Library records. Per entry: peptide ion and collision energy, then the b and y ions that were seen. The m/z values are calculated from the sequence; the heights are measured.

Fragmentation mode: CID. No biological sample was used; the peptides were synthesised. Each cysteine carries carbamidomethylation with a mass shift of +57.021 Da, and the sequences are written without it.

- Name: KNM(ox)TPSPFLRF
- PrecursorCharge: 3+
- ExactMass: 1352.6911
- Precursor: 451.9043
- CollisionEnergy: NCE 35
m/z|INTENSITY|annotation
166.086|200|y1
322.187|200|y2
338.160|2700|b6++
340.200|10000|y5++
386.687|200|b7++
390.181|100|b3
432.242|1600|y7++
435.271|800|y3
482.766|100|y8++
491.228|500|b4
516.763|100|b9++
582.340|700|y4
594.813|1000|b10++
675.313|2700|b6
679.393|2600|y5
766.425|100|y6

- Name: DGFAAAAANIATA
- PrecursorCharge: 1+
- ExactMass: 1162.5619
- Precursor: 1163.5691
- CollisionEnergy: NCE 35
m/z|INTENSITY|annotation
462.198|100|b5
489.267|300|y5
533.235|200|b6
560.304|200|y6
604.273|500|b7
631.341|300|y7
675.310|1100|b8
702.378|300|y8
773.415|200|y9
789.353|1100|b9
902.437|10000|b10
973.474|5298|b11
1074.521|5898|b12

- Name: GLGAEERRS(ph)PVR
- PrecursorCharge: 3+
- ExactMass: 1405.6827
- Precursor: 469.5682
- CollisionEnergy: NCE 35
m/z|INTENSITY|annotation
171.113|400|b2
175.119|200|y1
228.134|200|b3
371.240|1801|y3
425.724|1300|y6++
435.233|200|b8++
490.245|300|y7++
518.732|1200|b9++
554.767|400|y8++
557.257|100|b6
590.285|600|y9++
616.793|200|b11++
618.796|10000|y10++

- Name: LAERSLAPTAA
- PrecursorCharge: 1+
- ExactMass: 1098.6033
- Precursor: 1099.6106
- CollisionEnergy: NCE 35
m/z|INTENSITY|annotation
359.193|500|y4
430.230|400|y5
470.272|1700|b4
557.304|800|b5
670.388|1200|b6
741.425|3799|b7
786.447|10000|y8
838.478|100|b8
915.489|500|y9
939.526|1200|b9
986.527|600|y10
1010.563|3501|b10